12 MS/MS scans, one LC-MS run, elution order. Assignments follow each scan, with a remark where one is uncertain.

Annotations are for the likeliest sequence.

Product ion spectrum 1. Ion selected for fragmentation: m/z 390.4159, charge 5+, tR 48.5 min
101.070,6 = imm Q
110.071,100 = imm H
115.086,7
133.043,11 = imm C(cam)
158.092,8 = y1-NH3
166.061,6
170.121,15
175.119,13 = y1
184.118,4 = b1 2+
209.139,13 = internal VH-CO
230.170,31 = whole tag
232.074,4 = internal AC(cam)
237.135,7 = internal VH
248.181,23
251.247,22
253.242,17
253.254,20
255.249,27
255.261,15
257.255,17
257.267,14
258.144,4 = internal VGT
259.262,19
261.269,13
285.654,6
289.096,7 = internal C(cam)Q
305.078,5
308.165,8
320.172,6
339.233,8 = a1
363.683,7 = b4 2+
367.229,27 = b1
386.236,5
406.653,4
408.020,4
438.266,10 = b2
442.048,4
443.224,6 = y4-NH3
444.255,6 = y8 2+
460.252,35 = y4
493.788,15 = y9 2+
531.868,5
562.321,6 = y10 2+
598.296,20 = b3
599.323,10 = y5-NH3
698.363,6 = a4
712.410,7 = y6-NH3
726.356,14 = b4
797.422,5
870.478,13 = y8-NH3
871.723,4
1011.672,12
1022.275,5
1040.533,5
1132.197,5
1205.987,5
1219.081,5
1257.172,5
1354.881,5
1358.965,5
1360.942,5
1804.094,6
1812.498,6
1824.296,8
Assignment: (tmt)-HAC(cam)QVHVGTLRPTSR, 0.99
PTMs: a TMT 6/10/11-plex tag on the N-terminus and carbamidomethylation on C3
Precursor error: +0.4 ppm
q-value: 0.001
Measured neutral mass: 1947.043 Da
Order not shown by the fragments: G8-R11, P12-S14

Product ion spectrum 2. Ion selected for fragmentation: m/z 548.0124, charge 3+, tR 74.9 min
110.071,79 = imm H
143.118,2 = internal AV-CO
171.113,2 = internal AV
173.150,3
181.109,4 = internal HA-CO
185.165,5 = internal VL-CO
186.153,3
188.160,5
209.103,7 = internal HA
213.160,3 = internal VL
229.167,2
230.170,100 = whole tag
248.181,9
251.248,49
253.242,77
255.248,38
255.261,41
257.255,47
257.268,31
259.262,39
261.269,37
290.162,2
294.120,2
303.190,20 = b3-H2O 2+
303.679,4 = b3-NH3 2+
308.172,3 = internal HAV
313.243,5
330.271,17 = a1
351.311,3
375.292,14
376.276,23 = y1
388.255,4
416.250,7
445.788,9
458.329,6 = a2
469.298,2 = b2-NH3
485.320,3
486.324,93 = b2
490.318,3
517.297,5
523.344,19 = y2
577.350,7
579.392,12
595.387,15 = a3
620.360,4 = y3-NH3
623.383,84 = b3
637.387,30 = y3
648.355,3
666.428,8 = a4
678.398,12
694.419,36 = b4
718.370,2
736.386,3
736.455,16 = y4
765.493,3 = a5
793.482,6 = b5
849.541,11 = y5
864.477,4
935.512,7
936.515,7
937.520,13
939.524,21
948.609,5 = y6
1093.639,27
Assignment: K(tmt)QHAVLVNFK(tmt), 0.70 or (tmt)-KQHAVLVNFK(tmt), 0.20
Measured neutral mass: 1641.015 Da

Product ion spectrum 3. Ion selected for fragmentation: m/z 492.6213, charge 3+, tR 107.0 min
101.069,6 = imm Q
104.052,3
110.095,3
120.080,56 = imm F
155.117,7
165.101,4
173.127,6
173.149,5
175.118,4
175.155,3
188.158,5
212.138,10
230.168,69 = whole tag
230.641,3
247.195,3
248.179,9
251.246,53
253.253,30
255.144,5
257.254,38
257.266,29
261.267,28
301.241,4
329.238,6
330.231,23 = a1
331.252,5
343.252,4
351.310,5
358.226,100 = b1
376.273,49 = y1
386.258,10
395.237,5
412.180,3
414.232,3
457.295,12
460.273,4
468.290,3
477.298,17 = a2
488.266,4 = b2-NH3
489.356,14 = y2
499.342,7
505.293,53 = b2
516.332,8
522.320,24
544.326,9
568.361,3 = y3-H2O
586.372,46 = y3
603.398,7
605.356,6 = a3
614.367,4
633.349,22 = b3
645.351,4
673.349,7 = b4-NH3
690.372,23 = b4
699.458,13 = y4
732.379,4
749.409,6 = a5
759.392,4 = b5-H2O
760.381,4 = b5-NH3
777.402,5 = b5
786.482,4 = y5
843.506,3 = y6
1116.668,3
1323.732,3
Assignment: (tmt)-QFQGSLN(-nh3)IK(tmt), 0.75 or something else, 0.25
Measured neutral mass: 1474.842 Da

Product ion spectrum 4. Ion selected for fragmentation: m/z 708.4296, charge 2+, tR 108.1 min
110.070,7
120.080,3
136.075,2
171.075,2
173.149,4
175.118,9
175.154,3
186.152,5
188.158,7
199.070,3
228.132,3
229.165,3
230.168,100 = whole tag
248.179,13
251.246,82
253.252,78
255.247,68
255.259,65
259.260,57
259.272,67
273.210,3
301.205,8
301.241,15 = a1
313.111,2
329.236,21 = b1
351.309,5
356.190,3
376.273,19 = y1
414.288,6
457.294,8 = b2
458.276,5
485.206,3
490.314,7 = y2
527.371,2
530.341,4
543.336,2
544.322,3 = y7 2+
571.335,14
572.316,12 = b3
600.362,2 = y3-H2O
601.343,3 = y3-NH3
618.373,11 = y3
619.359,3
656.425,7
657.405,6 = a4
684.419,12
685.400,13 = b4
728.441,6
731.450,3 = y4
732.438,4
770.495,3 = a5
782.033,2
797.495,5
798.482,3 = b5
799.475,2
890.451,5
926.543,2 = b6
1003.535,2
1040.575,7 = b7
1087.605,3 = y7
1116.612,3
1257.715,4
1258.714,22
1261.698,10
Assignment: (tmt)-VQN(deam)LIQNK(tmt), 0.80 or (tmt)-VQ(deam)NLIQNK(tmt), 0.10
Measured neutral mass: 1414.845 Da

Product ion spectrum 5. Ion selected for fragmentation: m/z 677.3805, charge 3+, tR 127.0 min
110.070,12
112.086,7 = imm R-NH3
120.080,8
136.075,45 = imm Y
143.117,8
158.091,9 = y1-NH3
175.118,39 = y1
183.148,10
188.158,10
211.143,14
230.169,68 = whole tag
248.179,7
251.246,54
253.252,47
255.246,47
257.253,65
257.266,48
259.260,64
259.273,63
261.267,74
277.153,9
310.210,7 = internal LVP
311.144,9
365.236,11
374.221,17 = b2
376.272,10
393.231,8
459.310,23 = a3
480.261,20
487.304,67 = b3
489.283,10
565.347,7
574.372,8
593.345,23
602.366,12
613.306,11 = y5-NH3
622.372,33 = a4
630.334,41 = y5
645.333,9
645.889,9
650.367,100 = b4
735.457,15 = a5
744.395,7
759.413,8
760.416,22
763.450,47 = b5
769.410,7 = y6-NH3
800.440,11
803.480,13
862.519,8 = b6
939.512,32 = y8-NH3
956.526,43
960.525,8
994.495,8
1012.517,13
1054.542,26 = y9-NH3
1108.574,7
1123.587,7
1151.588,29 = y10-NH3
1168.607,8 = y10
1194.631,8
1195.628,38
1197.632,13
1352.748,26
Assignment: (tmt)-GSLYLVPN(deam)GIRPVMQR, 0.85 or something else, 0.15
PTMs: a TMT 6/10/11-plex tag on the N-terminus and deamidation on N8
Precursor error: -7.3 ppm
Measured neutral mass: 2029.120 Da
Order not shown by the fragments: G1-S2, P7-R11, P12-Q15

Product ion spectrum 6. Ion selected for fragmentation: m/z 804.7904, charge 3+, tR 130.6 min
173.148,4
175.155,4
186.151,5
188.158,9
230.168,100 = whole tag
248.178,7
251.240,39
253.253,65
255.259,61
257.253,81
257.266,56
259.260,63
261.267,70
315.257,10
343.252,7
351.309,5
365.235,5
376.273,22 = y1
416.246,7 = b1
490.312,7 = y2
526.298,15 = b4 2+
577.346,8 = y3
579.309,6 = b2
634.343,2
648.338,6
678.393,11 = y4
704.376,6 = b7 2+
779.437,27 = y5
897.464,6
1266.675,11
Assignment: (tmt)-WYK(tmt)N(deam)NELLITTSNK(tmt), 0.85 or something else, 0.15
PTMs: a TMT 6/10/11-plex tag on the N-terminus, a TMT 6/10/11-plex tag on K3, deamidation on N4 and a TMT 6/10/11-plex tag on K14
Precursor error: -7.3 ppm
Measured neutral mass: 2411.349 Da
Order not shown by the fragments: K3-N4, N5-L7

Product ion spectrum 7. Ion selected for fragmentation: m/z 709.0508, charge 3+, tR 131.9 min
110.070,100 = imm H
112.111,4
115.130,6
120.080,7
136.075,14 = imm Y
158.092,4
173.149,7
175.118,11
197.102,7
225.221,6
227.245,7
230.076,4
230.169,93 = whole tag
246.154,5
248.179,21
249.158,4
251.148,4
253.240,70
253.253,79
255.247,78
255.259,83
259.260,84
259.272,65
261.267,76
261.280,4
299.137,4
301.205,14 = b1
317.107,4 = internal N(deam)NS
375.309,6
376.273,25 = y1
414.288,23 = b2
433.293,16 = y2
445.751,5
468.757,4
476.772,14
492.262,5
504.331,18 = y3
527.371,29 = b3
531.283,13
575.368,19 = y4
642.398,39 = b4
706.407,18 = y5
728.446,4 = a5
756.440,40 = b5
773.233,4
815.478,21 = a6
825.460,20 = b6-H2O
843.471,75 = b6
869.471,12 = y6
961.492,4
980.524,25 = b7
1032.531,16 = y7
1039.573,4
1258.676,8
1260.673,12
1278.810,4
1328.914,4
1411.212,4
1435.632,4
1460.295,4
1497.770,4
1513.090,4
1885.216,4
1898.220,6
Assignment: (tmt)-ALLN(deam)NSHLYYMAAGK(tmt), 0.98
PTMs: a TMT 6/10/11-plex tag on the N-terminus, deamidation on N4 and a TMT 6/10/11-plex tag on K15
Precursor error: -6.5 ppm
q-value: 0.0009
Measured neutral mass: 2124.131 Da
Order not shown by the fragments: none

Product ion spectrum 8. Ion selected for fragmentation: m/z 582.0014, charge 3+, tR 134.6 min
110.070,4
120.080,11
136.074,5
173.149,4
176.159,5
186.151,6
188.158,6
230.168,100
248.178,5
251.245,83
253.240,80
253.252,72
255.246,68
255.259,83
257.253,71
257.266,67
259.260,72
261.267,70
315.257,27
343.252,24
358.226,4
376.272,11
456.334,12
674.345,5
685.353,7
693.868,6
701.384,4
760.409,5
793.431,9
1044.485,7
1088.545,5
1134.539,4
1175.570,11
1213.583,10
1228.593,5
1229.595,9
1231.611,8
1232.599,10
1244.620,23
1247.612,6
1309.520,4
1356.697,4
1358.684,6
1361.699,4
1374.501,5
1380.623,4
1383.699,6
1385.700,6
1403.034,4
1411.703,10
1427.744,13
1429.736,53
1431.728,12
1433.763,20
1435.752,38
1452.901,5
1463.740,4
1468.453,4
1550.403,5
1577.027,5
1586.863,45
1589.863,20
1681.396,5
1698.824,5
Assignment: unknown
Measured neutral mass: 1742.982 Da

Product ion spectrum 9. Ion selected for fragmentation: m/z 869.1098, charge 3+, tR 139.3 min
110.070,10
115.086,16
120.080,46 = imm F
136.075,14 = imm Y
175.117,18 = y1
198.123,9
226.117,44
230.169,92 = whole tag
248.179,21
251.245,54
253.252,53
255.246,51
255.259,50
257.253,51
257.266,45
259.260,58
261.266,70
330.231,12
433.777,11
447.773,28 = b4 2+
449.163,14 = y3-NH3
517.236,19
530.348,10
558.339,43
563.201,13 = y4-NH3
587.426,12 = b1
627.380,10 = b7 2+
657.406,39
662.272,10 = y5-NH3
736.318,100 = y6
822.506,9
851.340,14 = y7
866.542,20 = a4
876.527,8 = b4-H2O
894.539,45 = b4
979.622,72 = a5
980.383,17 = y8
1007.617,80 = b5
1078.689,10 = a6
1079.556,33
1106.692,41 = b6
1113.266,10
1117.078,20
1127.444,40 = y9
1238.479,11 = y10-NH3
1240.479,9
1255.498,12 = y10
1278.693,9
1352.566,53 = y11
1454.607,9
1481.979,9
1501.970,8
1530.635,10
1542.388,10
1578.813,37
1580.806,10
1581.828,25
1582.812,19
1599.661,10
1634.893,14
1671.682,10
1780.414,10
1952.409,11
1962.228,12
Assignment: (tmt)-K(tmt)YGSIVFPQFEN(deam)GVNC(cam)MR, 0.99
PTMs: a TMT 6/10/11-plex tag on the N-terminus, a TMT 6/10/11-plex tag on K1, deamidation on N12 and carbamidomethylation on C16
Precursor error: -6.1 ppm
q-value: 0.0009
Measured neutral mass: 2604.308 Da
Order not shown by the fragments: Y2-S4, G13-M17

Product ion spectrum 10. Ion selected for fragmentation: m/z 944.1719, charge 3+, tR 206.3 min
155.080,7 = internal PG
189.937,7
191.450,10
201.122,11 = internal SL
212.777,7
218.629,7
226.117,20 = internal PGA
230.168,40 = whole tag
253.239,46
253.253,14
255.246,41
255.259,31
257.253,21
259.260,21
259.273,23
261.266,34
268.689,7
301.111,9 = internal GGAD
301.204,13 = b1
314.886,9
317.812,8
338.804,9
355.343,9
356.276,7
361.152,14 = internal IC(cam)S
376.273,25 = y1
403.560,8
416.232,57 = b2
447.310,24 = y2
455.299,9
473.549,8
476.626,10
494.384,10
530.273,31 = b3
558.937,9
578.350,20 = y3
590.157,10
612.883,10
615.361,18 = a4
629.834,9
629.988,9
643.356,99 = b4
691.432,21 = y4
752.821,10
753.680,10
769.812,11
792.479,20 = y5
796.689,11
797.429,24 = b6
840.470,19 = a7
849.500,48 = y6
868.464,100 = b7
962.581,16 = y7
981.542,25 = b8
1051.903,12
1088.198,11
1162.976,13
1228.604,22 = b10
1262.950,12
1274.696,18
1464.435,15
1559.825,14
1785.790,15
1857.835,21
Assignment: (tmt)-AN(deam)NLPGAIC(cam)SLVQGGADIGTLMAK(tmt), 0.95
PTMs: a TMT 6/10/11-plex tag on the N-terminus, deamidation on N2, carbamidomethylation on C9 and a TMT 6/10/11-plex tag on K24
Precursor error: -6.9 ppm
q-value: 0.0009
Measured neutral mass: 2829.494 Da
Order not shown by the fragments: P5-G6, C9-S10, L11-D17

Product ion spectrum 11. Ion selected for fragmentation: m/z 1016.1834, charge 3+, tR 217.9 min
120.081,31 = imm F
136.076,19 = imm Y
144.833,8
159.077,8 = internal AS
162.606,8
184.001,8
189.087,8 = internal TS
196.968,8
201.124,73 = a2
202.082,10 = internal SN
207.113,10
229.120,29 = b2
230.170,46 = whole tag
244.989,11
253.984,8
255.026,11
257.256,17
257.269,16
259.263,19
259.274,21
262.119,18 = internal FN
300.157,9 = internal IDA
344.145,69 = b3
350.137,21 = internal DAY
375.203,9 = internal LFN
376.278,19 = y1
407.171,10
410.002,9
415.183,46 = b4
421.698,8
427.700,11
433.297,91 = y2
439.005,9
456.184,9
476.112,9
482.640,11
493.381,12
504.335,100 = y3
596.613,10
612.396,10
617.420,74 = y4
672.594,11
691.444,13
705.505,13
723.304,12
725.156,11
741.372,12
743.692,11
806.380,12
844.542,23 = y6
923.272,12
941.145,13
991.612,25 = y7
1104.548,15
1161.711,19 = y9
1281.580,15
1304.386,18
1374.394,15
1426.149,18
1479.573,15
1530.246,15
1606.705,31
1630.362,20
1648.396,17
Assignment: DIDAYAASNSGQTSSQFAAGLFNLLAGK(tmt), 0.90
PTMs: a TMT 6/10/11-plex tag on K28
Precursor error: +1.2 ppm
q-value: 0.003
Measured neutral mass: 3045.528 Da
Order not shown by the fragments: D1-I2, Y5-A19, G20-L21, N23-L24

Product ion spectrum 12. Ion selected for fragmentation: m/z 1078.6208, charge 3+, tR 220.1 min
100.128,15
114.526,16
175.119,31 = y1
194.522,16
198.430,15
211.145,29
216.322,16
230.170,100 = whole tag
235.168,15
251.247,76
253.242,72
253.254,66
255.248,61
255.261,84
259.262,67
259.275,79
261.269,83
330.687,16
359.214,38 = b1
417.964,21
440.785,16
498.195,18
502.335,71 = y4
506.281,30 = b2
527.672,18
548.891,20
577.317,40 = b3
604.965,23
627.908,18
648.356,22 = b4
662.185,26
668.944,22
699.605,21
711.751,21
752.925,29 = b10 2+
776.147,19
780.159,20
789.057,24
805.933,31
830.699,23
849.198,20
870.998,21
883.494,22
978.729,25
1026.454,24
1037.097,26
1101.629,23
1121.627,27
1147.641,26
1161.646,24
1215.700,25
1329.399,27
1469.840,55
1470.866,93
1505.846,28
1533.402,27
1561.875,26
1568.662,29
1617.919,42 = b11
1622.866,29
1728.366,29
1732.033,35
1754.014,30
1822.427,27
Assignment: (tmt)-EFAATSK(tmt)PVDIFPLVSLETLDTILR, 0.90
PTMs: a TMT 6/10/11-plex tag on the N-terminus and a TMT 6/10/11-plex tag on K7
Precursor error: +1.3 ppm
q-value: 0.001
Measured neutral mass: 3232.841 Da
Order not shown by the fragments: T5-D10, F12-D21, T22-L24

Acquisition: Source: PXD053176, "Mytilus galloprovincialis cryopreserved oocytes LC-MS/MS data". Species: Mytilus galloprovincialis. The protease used was trypsin. Source instrument: LTQ Orbitrap Elite.